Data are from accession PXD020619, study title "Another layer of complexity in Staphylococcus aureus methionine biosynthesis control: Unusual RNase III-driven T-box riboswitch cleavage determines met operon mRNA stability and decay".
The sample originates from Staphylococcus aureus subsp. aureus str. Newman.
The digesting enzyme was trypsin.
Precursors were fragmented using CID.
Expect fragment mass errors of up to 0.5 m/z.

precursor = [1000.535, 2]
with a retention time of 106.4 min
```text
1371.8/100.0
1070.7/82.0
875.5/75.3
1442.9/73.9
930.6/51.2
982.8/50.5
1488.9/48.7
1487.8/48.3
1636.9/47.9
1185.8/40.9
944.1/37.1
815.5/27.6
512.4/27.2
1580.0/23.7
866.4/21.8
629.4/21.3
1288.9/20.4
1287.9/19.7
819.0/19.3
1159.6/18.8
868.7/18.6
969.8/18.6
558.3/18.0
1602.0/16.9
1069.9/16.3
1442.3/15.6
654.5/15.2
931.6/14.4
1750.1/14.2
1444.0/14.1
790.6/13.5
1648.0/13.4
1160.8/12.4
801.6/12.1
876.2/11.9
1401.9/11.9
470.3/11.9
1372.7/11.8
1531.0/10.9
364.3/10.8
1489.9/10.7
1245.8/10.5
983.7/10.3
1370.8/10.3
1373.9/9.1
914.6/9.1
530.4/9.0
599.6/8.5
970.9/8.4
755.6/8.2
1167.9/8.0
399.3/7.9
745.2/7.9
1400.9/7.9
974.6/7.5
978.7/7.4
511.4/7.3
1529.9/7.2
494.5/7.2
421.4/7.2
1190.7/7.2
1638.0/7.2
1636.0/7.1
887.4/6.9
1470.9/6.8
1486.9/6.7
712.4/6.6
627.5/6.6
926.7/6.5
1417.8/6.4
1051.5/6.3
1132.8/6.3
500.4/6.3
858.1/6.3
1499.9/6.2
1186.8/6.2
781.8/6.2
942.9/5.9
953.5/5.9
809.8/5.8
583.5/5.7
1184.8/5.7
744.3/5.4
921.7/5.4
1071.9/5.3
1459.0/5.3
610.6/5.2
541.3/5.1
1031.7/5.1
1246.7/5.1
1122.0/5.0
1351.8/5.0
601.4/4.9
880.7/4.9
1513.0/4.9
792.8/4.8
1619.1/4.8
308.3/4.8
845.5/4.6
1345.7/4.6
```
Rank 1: LHLGHAWDTTLQDIITR(+10), probability 99%
Matched intensity: 62% | Cleavages seen: 14 of 16 | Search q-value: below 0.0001 | Protein: Valine--tRNA ligase (valS, A6QHJ8) | Protein positions: 50-66 | Neutral mass: 1999.055 Da | Order taken from the database: I15-R17
Peak identities: 399.3 (y3+), 512.4 (y4+), 627.5 (y5+), 755.6 (y6+), 868.7 (y7+), 969.8 (y8+), 1070.7 (y9+), 1185.8 (y10+), 1371.8 (y11+), 1442.9 (y12+), 1580.0 (y13+), 790.6 (y13++), 1636.9 (y14+), 819.0 (y14++), 1750.1 (y15+), 875.5 (y15++), 944.1 (y16++), 364.3 (b3+), 421.4 (b4+), 558.3 (b5+), 629.4 (b6+), 815.5 (b7+), 930.6 (b8+), 1031.7 (b9+), 1132.8 (b10+), 1245.8 (b11+), 1488.9 (b13+), 1602.0 (b14+), 801.6 (b14++), 494.5 (y4-H2O+), 1470.9 (b13-H2O+), 530.4 (a5+), 601.4 (a6+), 931.6 (b8+ M+1), 970.9 (y8+ M+1), 1071.9 (y9+ M+1), 1186.8 (y10+ M+1), 1246.7 (b11+ M+1), 1372.7 (y11+ M+1), 1444.0 (y12+ M+1), 1489.9 (b13+ M+1), 1638.0 (y14+ M+1)